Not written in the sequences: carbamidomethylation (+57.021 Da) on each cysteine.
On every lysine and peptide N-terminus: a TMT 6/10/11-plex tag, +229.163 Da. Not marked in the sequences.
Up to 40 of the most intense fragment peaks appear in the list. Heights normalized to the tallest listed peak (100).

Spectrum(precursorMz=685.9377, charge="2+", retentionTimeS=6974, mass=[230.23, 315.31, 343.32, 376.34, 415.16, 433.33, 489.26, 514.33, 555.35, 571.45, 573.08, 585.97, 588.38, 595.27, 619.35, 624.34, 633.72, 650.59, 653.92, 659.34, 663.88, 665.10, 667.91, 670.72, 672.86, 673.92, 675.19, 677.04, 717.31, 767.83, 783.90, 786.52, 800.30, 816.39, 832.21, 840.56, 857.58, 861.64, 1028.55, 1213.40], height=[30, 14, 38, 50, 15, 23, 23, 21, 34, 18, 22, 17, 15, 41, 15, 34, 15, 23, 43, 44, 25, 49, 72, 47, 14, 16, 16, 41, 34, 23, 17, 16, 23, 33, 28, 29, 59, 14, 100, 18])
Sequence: LPDEVVLK
Assignment confidence: fairly confident, 90%
Other contenders: none
PTMs: only the fixed ones
Calculated mass: 1369.8586 Da
Matched intensity: 30%
Bonds covered: 5 of 7
From protein: F-box only protein 11 (FBXO11, Q86XK2)
Organism: Homo sapiens
Precursor neutral mass: 1369.861 Da
Peak labels:
| m/z | ion |
|---|---|
| 376.34 | y_1 |
| 489.26 | y_2 |
| 588.38 | y_3 |
| 816.39 | y_5 |
| 1028.55 | y_7 |
| 343.32 | b_1 |
| 555.35 | b_3 |
| 571.45 | y_3-NH3 |
| 315.31 | a_1 |
| 677.04 | precursor-H2O++ |

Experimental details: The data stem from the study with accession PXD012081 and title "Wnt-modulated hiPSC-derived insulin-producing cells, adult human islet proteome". The material is from Homo sapiens. Sample details: run type: fraction series; material: hiPSC-derived pancreatic endocrine cells and adult pancreatic islets (mixed in TMT pool); extract: basic pH reversed-phase peptide fraction. Proteins were digested with trypsin. Acquired on Orbitrap Fusion with CID. MS2 resolution: low (0.5 m/z tolerance).